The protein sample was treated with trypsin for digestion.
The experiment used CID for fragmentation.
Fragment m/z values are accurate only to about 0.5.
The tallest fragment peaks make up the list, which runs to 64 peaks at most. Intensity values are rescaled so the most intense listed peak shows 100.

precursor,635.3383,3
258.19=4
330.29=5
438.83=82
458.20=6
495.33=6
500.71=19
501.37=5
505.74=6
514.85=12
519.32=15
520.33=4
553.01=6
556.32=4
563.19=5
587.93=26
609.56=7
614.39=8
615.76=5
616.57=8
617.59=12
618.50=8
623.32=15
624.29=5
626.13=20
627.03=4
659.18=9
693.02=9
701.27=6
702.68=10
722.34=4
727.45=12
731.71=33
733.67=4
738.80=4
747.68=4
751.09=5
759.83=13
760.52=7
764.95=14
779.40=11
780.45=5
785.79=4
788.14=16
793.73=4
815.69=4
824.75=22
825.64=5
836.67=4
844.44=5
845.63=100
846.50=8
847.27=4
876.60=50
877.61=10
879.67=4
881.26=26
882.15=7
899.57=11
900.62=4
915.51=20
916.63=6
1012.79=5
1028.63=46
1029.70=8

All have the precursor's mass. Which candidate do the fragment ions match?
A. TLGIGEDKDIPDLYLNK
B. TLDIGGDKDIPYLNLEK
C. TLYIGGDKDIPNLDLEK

B - TLDIGGDKDIPYLNLEK.

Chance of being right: 0.99
Assignments: y5 616.57, y7 +PY 876.60, y7 2+ 438.83, y8 2+ +I 495.33, y9 2+ +D 553.01, y13 2+ 731.71, y14 2+ +I 788.14, y15 2+ +D 845.63, b3 +TLD 330.29, b9 915.51, b10 +I 1028.63, b10 2+ 514.85, b16 2+ 879.67, y2-H2O 258.19, y7 isotope 877.61, b9 isotope 916.63, b10 isotope 1029.70